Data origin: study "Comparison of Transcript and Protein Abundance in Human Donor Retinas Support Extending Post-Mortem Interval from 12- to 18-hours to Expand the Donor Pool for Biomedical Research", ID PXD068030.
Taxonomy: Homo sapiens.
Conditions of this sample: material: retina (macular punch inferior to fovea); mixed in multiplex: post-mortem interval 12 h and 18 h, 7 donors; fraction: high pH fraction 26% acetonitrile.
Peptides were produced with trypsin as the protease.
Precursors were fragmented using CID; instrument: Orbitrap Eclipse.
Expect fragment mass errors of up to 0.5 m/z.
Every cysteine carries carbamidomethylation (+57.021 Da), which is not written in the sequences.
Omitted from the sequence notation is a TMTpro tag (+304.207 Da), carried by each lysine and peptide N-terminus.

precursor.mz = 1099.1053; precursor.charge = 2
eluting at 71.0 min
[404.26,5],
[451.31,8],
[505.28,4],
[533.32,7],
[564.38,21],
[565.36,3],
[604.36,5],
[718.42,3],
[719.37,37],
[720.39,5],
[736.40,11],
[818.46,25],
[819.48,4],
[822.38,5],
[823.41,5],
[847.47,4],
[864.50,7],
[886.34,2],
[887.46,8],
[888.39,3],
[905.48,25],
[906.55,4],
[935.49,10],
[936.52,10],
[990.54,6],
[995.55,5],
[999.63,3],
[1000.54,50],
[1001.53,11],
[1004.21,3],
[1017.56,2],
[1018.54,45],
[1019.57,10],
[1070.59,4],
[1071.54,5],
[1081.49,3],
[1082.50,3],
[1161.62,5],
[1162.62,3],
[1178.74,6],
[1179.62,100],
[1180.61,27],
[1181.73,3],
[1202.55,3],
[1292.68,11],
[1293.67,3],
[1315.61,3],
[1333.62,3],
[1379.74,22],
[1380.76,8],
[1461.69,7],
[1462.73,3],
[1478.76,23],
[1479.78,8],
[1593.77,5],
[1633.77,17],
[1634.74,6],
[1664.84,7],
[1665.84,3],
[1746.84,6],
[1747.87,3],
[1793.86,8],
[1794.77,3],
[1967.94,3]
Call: VEADVSLPSMQGDLK
Chance of being right: 99%
Modified residues: only the fixed ones
Elemental formula: C83[13C]14H163N19[15N]4O31S
Mass error: +0.2 ppm
Bond coverage: 13 of 14
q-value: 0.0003
Source protein: Protein AHNAK2 (AHNAK2, Q8IVF2)
Protein's organism: Homo sapiens
Measured neutral mass: 2196.196 Da
Labelled peaks:
ion	m/z
b1	404.26
y1	451.31
a2	505.28
b2	533.32
y2	564.38
y2 M+1	565.36
b3	604.36
y4-H2O	718.42
b4	719.37
b4 M+1	720.39
y4	736.40
b5	818.46
b5 M+1	819.48
y5-NH3	847.47
y5	864.50
b6-H2O	887.46
b6-H2O M+1	888.39
b6	905.48
b6 M+1	906.55
a7	990.54
y6	995.55
b7-H2O	1000.54
b7-H2O M+1	1001.53
b7	1018.54
b7 M+1	1019.57
y7	1082.50
y8-H2O	1161.62
y8	1179.62
y8 M+1	1180.61
b9	1202.55
y9	1292.68
y9 M+1	1293.67
b10-H2O	1315.61
b10	1333.62
y10	1379.74
y10 M+1	1380.76
b11	1461.69
b11 M+1	1462.73
y11	1478.76
y11 M+1	1479.78
y12	1593.77
b13	1633.77
b13 M+1	1634.74
y13	1664.84
y13 M+1	1665.84
b14	1746.84
b14 M+1	1747.87
y14	1793.86
y14 M+1	1794.77